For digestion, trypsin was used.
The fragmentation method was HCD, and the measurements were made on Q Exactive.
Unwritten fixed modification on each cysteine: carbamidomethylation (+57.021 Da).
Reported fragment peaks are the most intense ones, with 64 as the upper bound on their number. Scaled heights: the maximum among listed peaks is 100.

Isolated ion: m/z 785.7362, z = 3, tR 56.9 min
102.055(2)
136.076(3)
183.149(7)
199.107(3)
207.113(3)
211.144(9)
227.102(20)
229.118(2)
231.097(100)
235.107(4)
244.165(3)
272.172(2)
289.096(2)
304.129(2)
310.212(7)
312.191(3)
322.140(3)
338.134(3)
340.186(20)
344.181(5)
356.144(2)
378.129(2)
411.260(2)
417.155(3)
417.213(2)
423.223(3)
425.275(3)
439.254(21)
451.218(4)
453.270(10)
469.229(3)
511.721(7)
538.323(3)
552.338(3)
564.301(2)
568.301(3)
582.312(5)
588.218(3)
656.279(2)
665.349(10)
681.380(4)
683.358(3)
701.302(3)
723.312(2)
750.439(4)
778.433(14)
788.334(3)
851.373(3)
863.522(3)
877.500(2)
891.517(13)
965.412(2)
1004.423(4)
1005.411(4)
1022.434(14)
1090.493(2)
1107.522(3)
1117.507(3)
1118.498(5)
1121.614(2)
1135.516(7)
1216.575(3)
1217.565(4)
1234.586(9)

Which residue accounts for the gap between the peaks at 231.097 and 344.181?
A difference of 113.084 is observed; it matches leucine or isoleucine (L/I), residue mass 113.084.

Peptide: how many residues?
The peptide has 21 residues.

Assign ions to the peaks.
231.097 y2, 344.181 y3, 683.358 y6, 1121.614 y10, 235.107 b2, 322.140 b3, 723.312 b6, 851.373 b7, 965.412 b8, 1022.434 b9, 1135.516 b10, 1234.586 b11, 439.254 y4-H2O, 568.301 y5-H2O, 665.349 y6-H2O, 304.129 b3-H2O, 417.213 b4-H2O, 1004.423 b9-H2O, 1005.411 b9-NH3, 1117.507 b10-H2O, 1118.498 b10-NH3, 1216.575 b11-H2O, 1217.565 b11-NH3, 207.113 a2, 1107.522 a10, 183.149 int. PI-CO, 199.107 int. EP-CO, 211.144 int. PI, 227.102 int. EP, 229.118 int. VE, 289.096 int. CQ, 310.212 int. IVP, 338.134 int. EPE-H2O, 340.186 int. PEI, 356.144 int. EPE, 417.155 int. CQQ, 453.270 int. PEIL, 469.229 int. EPEI, 102.055 E immonium, 136.076 Y immonium

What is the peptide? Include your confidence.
{"YASICQQNGIVPIVEPEILPD": 0.99}

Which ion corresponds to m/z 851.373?
At m/z 851.373: b7, corresponding to the first 7 residues (YASICQQ), charge 1+.